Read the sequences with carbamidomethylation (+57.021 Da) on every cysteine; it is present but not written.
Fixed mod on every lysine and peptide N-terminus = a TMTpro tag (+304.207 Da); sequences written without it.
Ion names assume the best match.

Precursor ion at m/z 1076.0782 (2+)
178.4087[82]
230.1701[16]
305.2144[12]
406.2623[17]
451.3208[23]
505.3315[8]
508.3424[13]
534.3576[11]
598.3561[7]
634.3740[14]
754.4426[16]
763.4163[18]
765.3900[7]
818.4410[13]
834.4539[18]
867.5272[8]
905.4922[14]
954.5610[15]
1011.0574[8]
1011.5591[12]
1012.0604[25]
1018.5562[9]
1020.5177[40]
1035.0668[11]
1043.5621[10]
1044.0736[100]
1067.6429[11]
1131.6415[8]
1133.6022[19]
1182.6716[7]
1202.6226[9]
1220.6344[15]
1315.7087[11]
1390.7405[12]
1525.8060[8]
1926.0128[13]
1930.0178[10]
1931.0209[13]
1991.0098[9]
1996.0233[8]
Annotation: 451.3208 (y1) | 598.3561 (y2) | 818.4410 (y4) | 1018.5562 (y6) | 1131.6415 (y7) | 406.2623 (b1) | 505.3315 (b2) | 634.3740 (b3) | 763.4163 (b4) | 834.4539 (b5) | 905.4922 (b6) | 1020.5177 (b7) | 1133.6022 (b8) | 1220.6344 (b9) | 1390.7405 (b11) | 534.3576 (y2-CH4SO) | 754.4426 (y4-CH4SO) | 867.5272 (y5-CH4SO) | 954.5610 (y6-CH4SO) | 1067.6429 (y7-CH4SO) | 1182.6716 (y8-CH4SO) | 1202.6226 (b9-H2O) | 1315.7087 (b10-H2O) | 1044.0736 (p-CH4SO++) | 305.2144 (whole tag)
Proposed peptide: TVEEAADLSLGYM[+15.9949]K (99%)
Mods: oxidation on M13 | Formula: C82[13C]14H157N17[15N]4O31S | Theoretical neutral mass: 2150.1426 Da | Precursor mass error: -0.4 ppm | Share of listed intensity explained: 64% | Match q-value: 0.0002 | Source protein: Isoaspartyl peptidase/L-asparaginase (ASRGL1, Q7L266) | Location: 243-256 | Taxon: Homo sapiens | Order not fixed by the main ion series: none

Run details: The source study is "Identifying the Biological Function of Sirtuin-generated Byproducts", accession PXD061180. The sample originates from Homo sapiens. Recorded for this sample: strain: HCT116; material: cell lysate; extract: soluble fraction after 48-58 °C heat gradient; multiplexed treatments: water control, O-acetyl-ADP-ribose, ADP-ribose, nicotinamide, NAD, AMP (1 mM each). The protease here was trypsin. Acquisition details: instrument Orbitrap Fusion Lumos, fragmentation HCD.